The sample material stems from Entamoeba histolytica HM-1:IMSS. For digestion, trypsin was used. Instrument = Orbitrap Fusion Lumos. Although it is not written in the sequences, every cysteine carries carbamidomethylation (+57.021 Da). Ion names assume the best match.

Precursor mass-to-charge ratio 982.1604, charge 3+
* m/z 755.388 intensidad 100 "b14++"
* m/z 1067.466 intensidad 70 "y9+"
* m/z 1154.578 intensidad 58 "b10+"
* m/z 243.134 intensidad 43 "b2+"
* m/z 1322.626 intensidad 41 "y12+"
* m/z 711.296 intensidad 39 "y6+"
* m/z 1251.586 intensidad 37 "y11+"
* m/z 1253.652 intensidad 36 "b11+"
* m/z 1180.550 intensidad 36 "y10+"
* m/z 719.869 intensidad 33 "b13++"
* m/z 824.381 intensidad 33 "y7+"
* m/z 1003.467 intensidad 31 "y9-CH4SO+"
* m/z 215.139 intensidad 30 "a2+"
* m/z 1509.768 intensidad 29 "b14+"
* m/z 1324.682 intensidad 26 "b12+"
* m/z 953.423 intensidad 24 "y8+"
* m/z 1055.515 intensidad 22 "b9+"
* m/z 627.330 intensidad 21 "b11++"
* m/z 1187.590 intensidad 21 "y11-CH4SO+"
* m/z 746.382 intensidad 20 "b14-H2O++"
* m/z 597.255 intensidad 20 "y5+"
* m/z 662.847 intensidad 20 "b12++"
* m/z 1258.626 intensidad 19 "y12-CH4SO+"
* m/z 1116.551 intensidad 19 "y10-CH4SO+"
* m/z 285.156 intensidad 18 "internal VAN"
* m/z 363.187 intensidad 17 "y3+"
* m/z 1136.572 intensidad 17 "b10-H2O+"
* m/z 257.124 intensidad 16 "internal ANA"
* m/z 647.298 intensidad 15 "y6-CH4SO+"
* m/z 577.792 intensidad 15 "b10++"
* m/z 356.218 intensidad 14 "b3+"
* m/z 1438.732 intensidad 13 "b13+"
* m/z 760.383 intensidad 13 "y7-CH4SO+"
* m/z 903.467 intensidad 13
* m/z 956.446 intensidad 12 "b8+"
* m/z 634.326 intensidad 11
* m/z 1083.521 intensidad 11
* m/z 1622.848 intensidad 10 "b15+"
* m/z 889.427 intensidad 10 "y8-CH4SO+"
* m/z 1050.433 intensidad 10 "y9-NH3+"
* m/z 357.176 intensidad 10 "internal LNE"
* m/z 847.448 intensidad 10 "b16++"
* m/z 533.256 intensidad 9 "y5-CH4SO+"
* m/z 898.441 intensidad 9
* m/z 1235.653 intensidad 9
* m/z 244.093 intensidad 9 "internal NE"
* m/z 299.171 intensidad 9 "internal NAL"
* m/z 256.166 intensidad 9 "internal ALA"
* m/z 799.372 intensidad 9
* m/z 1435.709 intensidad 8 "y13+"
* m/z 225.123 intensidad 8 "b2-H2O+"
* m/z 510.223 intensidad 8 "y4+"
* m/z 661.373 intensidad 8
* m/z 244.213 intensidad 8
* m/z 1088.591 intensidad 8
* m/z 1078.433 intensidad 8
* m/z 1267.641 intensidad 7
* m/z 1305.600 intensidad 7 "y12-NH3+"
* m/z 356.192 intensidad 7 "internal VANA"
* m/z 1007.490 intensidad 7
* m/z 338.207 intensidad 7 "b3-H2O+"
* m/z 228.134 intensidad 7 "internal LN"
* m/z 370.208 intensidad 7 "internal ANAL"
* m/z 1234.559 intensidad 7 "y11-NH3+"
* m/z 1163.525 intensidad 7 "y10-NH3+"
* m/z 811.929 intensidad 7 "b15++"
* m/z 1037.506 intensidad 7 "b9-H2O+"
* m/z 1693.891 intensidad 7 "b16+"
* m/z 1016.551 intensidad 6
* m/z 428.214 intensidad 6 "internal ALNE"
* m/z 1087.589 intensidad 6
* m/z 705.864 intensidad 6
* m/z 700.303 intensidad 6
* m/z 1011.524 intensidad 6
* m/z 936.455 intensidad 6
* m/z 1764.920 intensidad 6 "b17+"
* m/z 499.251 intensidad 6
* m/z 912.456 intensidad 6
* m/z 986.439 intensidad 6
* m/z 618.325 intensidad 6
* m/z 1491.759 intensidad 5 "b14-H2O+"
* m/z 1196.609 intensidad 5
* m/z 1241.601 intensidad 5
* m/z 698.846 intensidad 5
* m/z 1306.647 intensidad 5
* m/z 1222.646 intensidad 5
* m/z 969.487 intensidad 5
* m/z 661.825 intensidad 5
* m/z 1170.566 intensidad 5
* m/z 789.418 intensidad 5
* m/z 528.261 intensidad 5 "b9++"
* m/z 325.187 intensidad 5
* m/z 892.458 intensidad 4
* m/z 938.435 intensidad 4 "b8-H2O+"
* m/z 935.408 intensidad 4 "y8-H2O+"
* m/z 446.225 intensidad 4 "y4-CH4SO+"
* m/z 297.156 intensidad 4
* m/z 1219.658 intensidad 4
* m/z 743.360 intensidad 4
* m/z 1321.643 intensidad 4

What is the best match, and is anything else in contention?
ELIFDSNHVVVANALAALNEINSM[+15.9949]SEK
Estimated confidence: 0.99
Likely interfering peptide: KDLGAIAM[+15.9949]AYGDVYVASIALGANPAQAFK/3 at m/z 981.18, with 903.47 (y9+); 1016.55 (y10+); 1087.59 (y11+); 1321.64 (b13+)